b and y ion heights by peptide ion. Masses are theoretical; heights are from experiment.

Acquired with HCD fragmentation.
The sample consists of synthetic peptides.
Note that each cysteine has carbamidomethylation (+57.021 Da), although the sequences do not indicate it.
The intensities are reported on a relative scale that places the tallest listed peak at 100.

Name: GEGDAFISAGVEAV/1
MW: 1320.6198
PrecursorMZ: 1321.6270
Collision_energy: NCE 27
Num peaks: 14
187.071 14 b2
318.166 17 y3
359.120 25 b4
430.157 30 b5
577.225 97 b6
632.325 89 y7
690.309 100 b7
745.409 44 y8
777.341 53 b8
848.378 75 b9
905.400 43 b10
1004.468 88 b11
1133.511 67 b12
1204.548 42 b13

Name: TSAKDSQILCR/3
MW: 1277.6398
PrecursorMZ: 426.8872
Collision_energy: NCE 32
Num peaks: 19
175.119 19 y1
189.087 15 b2
224.620 7 y3++
335.150 34 y2
359.672 3 b7++
388.219 3 b4
416.214 1 b8++
448.234 100 y3
503.246 5 b5
510.269 19 y8++
545.787 19 y9++
561.318 43 y4
589.303 25 y10++
689.376 2 y5
718.337 19 b7
776.408 13 y6
831.421 3 b8
891.435 23 y7
1019.530 3 y8

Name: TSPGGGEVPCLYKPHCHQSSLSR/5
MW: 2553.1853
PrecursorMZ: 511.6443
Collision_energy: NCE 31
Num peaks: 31
175.119 9 y1
189.087 15 b2
262.151 4 y2
286.140 5 b3
371.174 14 y9+++
375.235 4 y3
400.183 3 b5
407.712 6 y7++
446.223 3 y11+++
462.267 10 y4
487.727 7 y8++
500.577 3 y12+++
538.272 11 y13+++
549.299 23 y5
556.257 11 y9++
586.247 21 b7
591.615 25 y14+++
604.783 46 y10++
623.966 100 y15+++
656.989 3 y16+++
668.831 12 y11++
677.358 12 y6
738.018 3 y19+++
750.362 21 y12++
757.025 4 y20+++
806.904 16 y13++
814.417 5 y7
886.920 15 y14++
935.446 15 y15++
974.447 6 y8
1208.559 14 y10

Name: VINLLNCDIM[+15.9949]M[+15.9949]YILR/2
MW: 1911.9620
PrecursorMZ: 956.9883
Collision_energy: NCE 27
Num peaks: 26
175.119 23 y1
213.160 19 b2
288.203 32 y2
327.203 100 b3
401.287 17 y3
440.287 88 b4
553.371 28 b5
564.350 13 y4
623.785 2 y9++
667.414 8 b6
680.807 9 y10++
711.386 13 y5
737.349 14 y11++
793.891 11 y12++
827.444 8 b7
850.912 19 y13++
858.421 33 y6
942.471 6 b8
971.505 15 y7
1055.555 5 b9
1086.532 29 y8
1246.563 45 y9
1360.606 95 y10
1473.690 35 y11
1586.774 5 y12
1700.817 3 y13

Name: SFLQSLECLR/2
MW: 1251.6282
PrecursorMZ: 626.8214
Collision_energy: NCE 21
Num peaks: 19
175.119 15 y1
235.108 65 b2
288.203 6 y2
348.192 45 b3
448.234 18 y3
453.229 19 y7++
476.250 22 b4
509.771 89 y8++
563.282 11 b5
577.276 49 y4
583.305 6 y9++
676.366 9 b6
690.360 30 y5
777.392 100 y6
805.409 6 b7
905.451 74 y7
965.440 2 b8
1018.535 34 y8
1078.524 6 b9

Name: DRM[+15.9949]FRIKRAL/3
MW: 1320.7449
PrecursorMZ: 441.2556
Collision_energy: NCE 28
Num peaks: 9
132.102 72 y1
203.139 9 y2
272.135 19 b2
361.674 61 b5++
378.764 14 y6++
452.298 100 y7++
487.335 29 y4
525.816 44 y8++
600.419 58 y5

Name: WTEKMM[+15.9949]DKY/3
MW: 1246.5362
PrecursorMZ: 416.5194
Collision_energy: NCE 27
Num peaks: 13
182.081 68 y1
288.134 4 b2
310.176 21 y2
352.143 4 y5++
416.191 41 y6++
417.177 3 b3
425.203 11 y3
469.691 3 b7++
480.712 25 y7++
531.236 100 y8++
572.238 14 y4
703.279 27 y5
831.374 20 y6

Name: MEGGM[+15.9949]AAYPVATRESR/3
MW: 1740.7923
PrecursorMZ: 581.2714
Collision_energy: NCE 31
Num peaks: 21
175.119 6 y1
261.090 26 b2
262.151 19 y2
318.112 6 b3
360.193 2 y6++
375.133 2 b4
391.194 1 y3
458.254 28 y8++
522.169 1 b5
539.786 32 y9++
547.295 1 y4
575.304 53 y10++
593.206 1 b6
610.823 65 y11++
664.243 1 b7
684.340 11 y12++
712.851 11 y13++
741.362 100 y14++
805.883 30 y15++
915.501 5 y8
1078.564 1 y9

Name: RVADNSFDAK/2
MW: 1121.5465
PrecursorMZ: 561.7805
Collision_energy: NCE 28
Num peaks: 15
147.113 36 y1
218.150 63 y2
256.177 2 b2
327.214 3 b3
333.177 15 y3
442.241 29 b4
480.245 5 y4
556.284 8 b5
567.277 7 y5
643.316 20 b6
681.320 16 y6
790.384 19 b7
905.411 100 b8
966.453 3 y9
976.448 44 b9